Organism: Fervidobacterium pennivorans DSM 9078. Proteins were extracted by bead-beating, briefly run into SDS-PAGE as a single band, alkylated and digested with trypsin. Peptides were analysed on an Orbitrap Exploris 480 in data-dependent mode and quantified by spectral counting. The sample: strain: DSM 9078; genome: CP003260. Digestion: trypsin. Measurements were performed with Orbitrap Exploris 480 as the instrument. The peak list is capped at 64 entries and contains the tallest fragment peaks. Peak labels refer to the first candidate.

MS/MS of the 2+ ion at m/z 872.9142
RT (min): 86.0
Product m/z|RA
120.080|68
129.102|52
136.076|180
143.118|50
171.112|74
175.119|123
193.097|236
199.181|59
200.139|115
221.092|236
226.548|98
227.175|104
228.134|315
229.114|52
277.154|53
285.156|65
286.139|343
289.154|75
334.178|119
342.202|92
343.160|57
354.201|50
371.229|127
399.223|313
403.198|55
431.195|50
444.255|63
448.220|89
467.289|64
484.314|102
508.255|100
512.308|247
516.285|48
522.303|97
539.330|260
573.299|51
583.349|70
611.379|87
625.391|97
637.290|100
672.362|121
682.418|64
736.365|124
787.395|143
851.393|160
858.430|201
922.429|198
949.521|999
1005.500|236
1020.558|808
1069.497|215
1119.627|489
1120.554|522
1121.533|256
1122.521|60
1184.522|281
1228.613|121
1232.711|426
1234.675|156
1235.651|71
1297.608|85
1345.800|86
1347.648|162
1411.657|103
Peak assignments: 120.080 -> imm F | 136.076 -> imm Y | 175.119 -> y1 | 193.097 -> a2 | 221.092 -> b2 | 334.178 -> b3 | 343.160 -> internal NLD | 431.195 -> b4-NH3 | 444.255 -> y4-CH4SO | 448.220 -> b4 | 508.255 -> y4 | 573.299 -> y5-CH4SO | 672.362 -> y6-CH4SO | 736.365 -> y6 | 787.395 -> y7-CH4SO | 851.393 -> y7 | 858.430 -> y8-CH4SO | 922.429 -> y8 | 1005.500 -> y9-CH4SO | 1069.497 -> y9 | 1184.522 -> y10 | 1297.608 -> y11 | 1347.648 -> y12-CH4SO | 1411.657 -> y12
Putative peptide: GYINLDFADVESVM[Oxidation]R
How sure: 99%
Alternative assignments: none close
Precursor mass error: +0.0 ppm | Explained intensity: 32% | Cleavages seen: 10 of 14 | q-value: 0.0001 | Source protein: Cell division protein FtsZ (ftsZ, H9UAH5) | Organism: Fervidobacterium pennivorans | Observed mass: 1743.814 Da | Stretches of unproven order: G1-Y2, V10-E11, S12-M14
Probably co-isolated: GLDLILVAPNAQPPVAR, charge 2, m/z 872.51; its peaks: 171.112 -> b2 | 286.139 -> b3 | 399.223 -> b4 | 512.308 -> b5 | 539.330 -> y5 | 625.391 -> b6 | 949.521 -> y9 | 1020.558 -> y10 | 1119.627 -> y11 | 1232.711 -> y12 | 1345.800 -> y13